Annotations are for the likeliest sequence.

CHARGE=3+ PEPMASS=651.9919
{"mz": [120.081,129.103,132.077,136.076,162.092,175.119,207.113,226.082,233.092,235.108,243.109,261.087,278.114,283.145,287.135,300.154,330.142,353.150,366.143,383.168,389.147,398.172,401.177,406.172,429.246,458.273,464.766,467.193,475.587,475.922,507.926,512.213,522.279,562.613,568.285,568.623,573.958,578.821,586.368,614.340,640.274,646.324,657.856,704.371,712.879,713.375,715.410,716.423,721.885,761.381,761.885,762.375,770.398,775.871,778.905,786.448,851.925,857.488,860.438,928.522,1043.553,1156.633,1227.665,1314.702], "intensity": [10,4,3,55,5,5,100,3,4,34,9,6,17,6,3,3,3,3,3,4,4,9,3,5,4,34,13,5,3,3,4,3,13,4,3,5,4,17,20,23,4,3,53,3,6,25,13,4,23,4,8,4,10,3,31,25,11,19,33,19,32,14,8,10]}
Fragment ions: y1 +R = 175.119; y4 +PSV = 458.273; y5 +K = 586.368; y6 +E = 715.410; y7 +A = 786.448; y8 +A = 857.488; y8 2+ = 429.246; y9 +A = 928.522; y9 2+ = 464.766; y10 +D = 1043.553; y10 2+ = 522.279; y11 +I = 1156.633; y11 2+ = 578.821; y12 +A = 1227.665; y12 2+ = 614.340; y13 +S = 1314.702; y13 2+ = 657.856; y14 2+ +Q = 721.885; y15 2+ +N = 778.905; y16 2+ +Y = 860.438; y16 3+ = 573.958; b2 +SF = 235.108; b3 +Y = 398.172; b4 +N = 512.213; b5 +Q = 640.274; y14-H2O 2+ = 712.879; y14-NH3 2+ = 713.375; y15-NH3 2+ = 770.398; y16-NH3 2+ = 851.925; a2 = 207.113; precursor-NH3 3+ = 646.324; NQ internal = 243.109; YN internal = 278.114; QSA internal = 287.135; AID internal = 300.154; NQS internal = 330.142; NQSA internal = 401.177; YNQ internal = 406.172; imm. F = 120.081; imm. Y = 136.076
Putative peptide: SFYNQSAIDAAAEKPSVR
Match confidence: 99%
Modifications: none | Calculated mass: 1952.9592 Da | Precursor error: -2.7 ppm | From protein: Branched-chain alpha-ketoacid dehydrogenase kinase (BCKDK, O14874) | Observed mass: 1952.954 Da | Order taken from the database: S1-F2, P15-V17

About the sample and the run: Sample source (organism): Homo sapiens. Which fragmentation method? HCD.